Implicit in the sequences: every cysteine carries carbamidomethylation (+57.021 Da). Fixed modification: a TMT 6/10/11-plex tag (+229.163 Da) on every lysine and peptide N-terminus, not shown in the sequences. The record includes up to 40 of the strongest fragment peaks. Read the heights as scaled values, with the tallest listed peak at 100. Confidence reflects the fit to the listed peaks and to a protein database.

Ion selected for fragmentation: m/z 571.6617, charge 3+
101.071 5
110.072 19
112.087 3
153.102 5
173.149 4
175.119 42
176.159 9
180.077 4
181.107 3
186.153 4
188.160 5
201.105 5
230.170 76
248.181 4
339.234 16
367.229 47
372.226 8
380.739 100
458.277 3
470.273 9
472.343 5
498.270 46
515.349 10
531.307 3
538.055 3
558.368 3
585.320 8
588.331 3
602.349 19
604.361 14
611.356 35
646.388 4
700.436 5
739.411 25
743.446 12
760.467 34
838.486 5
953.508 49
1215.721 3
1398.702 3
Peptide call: HMLQVDPMKR
Reliability: firm, 99%
Calculated mass: 1711.9631 Da | Precursor mass error: +0.1 ppm | Protein: 5'-AMP-activated protein kinase catalytic subunit alpha-1 (PRKAA1, Q13131) | Position in protein: 258-267 | Taxon: Homo sapiens
Explained peaks:
y1 175.119
y4 760.467
y4^2 380.739
y8 1215.721
b1 367.229
b2 498.270
b3 611.356
b4 739.411
b5 838.486
b6 953.508
y2-NH3 515.349
y3-NH3 646.388
y4-NH3 743.446
y4-NH3^2 372.226
a1 339.234
a2 470.273
Imm-Q 101.071
Imm-H 110.072
Imm-R-NH3 112.087
whole tag 230.170

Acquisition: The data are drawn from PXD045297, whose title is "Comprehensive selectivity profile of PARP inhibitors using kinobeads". The sample derives from Homo sapiens. Conditions of this sample: material: lysate mix of HEK293, K-562, HepG2 cells and placenta; method: kinobeads pull-down, TMT labelled. Protease used: trypsin.